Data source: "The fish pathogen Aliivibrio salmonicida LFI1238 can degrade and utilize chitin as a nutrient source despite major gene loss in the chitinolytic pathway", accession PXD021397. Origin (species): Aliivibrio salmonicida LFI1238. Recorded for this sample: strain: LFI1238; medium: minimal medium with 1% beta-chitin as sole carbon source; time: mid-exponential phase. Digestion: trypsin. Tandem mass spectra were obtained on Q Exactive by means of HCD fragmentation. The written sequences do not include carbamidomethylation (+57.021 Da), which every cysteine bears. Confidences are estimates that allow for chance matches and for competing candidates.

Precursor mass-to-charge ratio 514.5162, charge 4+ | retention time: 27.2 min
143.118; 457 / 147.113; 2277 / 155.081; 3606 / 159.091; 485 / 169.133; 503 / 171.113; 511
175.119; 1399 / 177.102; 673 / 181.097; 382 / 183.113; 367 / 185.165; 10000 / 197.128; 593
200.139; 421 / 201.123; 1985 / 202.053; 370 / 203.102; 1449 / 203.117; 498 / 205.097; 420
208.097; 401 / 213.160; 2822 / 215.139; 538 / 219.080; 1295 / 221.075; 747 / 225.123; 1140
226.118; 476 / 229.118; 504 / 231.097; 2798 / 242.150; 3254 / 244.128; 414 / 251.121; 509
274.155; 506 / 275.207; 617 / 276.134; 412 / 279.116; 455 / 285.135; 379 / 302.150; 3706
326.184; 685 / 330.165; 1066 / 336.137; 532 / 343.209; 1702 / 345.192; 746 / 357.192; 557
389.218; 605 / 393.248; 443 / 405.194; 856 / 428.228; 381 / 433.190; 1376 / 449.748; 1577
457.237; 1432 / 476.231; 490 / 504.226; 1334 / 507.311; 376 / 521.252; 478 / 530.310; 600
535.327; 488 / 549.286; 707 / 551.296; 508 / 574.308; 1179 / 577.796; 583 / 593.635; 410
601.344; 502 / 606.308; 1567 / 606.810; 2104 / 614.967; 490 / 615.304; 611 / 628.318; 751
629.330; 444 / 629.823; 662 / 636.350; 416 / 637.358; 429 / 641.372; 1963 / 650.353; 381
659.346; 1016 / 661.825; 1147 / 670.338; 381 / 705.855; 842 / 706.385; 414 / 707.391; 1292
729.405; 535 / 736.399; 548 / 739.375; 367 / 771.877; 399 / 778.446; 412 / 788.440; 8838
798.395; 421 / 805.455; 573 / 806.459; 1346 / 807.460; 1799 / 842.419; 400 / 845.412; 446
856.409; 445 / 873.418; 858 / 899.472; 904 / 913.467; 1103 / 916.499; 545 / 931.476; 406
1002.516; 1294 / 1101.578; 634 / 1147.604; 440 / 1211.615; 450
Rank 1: VIPGFMAQGGGFDKDM[Oxidation]LKK (secure, 99%)
Calculated monoisotopic mass: 2054.0329 Da
Error: +1.4 ppm
Share of listed intensity explained: 34%
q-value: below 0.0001
Protein's organism: Aliivibrio salmonicida
Measured neutral mass: 2054.036 Da
Order not shown by the fragments: V1-I2, G4-M6, G11-D13, M16-L17
Assigned peaks:
147.113	y1
275.207	y2
535.327	y4
650.353	y5
778.446	y6
549.286	y9²⁺
577.796	y10²⁺
1211.615	y11
606.308	y11²⁺
670.338	y12²⁺
705.855	y13²⁺
873.418	y16²⁺
614.967	y17³⁺
213.160	b2
1147.604	y11-CH4SO
574.308	y11-CH4SO²⁺
661.825	y12-NH3²⁺
185.165	a2
302.150	int PGF
336.137	int GFM
389.218	int M[Oxidation]LK
433.190	int PGFM
504.226	int PGFMA
606.810	y11²⁺ M+1
615.304	y17³⁺ M+1